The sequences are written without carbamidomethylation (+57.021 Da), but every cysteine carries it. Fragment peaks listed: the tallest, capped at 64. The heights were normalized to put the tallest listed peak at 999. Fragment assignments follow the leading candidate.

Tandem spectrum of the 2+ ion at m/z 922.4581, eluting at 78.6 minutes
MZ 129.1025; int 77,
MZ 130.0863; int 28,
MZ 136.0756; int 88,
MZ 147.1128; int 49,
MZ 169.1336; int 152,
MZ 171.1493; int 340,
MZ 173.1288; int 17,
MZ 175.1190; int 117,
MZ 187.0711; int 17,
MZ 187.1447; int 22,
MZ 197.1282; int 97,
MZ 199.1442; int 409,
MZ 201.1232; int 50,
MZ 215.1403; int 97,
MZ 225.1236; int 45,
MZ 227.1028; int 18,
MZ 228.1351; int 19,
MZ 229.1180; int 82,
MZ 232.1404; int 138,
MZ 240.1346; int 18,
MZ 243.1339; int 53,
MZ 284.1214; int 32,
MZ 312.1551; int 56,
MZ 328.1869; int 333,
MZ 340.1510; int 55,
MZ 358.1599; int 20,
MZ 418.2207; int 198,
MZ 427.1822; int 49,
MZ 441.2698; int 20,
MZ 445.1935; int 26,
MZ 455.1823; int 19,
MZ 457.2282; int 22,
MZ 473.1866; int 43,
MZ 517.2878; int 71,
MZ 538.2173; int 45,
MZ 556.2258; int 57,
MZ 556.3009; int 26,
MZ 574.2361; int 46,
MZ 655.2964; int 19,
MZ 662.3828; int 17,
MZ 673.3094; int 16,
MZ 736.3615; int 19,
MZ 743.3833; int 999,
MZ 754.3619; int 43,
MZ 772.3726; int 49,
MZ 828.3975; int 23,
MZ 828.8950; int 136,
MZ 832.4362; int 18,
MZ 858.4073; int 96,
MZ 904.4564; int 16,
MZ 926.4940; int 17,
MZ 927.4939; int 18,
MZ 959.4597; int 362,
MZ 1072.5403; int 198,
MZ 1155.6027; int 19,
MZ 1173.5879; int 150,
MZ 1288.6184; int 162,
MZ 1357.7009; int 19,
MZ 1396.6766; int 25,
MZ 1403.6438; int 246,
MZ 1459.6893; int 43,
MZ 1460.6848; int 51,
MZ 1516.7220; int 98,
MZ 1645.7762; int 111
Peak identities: y1 +R 175.1190 | y2 +G 232.1404 | y3 +W 418.2207 | y4 +V 517.2878 | y6 +PE 743.3833 | y7 +D 858.4073 | y8 +T 959.4597 | y9 +I 1072.5403 | y10 +T 1173.5879 | y11 +D 1288.6184 | y12 +D 1403.6438 | y13 +L 1516.7220 | y14 +E 1645.7762 | b2 +VV 199.1442 | b3 +E 328.1869 | b4 +L 441.2698 | b5 +D 556.3009 | b7 +DT 772.3726 | b7-H2O 754.3619 | a2 171.1493 | internal TI-CO 187.1447 | internal TI-H2O 197.1282 | internal VE-CO 201.1232 | internal TI 215.1403 | internal EL-H2O 225.1236 | internal PE 227.1028 | internal VE 229.1180 | internal EL 243.1339 | internal ELD-H2O 340.1510 | internal ELD 358.1599 | internal LDDT 445.1935 | internal VELD 457.2282 | internal ELDD 473.1866
Candidate peptides:
#1 VVELDDTITDPEVWGR	99%
PTMs: none; Elemental formula: C81H126N20O29; Precursor mass error: +0.9 ppm; Share of listed intensity explained: 80%; Cleavages seen: 13 of 15; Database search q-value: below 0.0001; Species: Myxococcus xanthus

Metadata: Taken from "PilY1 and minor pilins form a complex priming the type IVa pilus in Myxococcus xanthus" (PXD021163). Sample source (organism): Myxococcus xanthus DK 1622. Recorded for this sample: strain: DK1622 derivative. Proteins were cut into peptides with trypsin. Instrument of acquisition: Q Exactive.